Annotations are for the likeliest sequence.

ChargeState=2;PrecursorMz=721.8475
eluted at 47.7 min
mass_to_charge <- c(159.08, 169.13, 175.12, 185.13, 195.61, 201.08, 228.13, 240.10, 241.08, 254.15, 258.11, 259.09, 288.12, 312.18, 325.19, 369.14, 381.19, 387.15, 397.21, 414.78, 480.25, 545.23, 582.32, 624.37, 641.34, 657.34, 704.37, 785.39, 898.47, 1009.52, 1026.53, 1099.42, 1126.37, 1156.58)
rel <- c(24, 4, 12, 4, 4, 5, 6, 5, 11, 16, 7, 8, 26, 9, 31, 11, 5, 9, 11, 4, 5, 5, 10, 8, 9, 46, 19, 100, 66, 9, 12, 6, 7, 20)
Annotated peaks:
- 175.12: y1 +R
- 312.18: y2 +H
- 641.34: y5 +ETV
- 785.39: y7 +GS
- 898.47: y8 +L
- 1026.53: y9 +Q
- 159.08: b2 +SA
- 288.12: b3 +E
- 545.23: b5 +EQ
- 240.10: EQ-H2O internal
- 241.08: EE-H2O internal
- 258.11: EQ internal
- 259.09: EE internal
- 369.14: EEQ-H2O internal
- 387.15: EEQ internal
Peptide: SAEEQLGSETVHR
Estimated confidence: 99%
Calculated mass: 1441.6797 Da | Mass error: +0.5 ppm | Intensity explained: 59% | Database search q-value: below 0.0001 | Source protein: Uncharacterized protein (B9G79_17355, A0A1Z3NCP3) | Measured neutral mass: 1441.680 Da

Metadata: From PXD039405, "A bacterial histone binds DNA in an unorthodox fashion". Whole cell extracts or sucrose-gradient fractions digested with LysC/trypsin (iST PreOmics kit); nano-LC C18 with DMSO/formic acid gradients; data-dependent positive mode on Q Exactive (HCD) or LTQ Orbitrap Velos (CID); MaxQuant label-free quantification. Peptides were generated by digestion with trypsin. Fragmentation was carried out by HCD.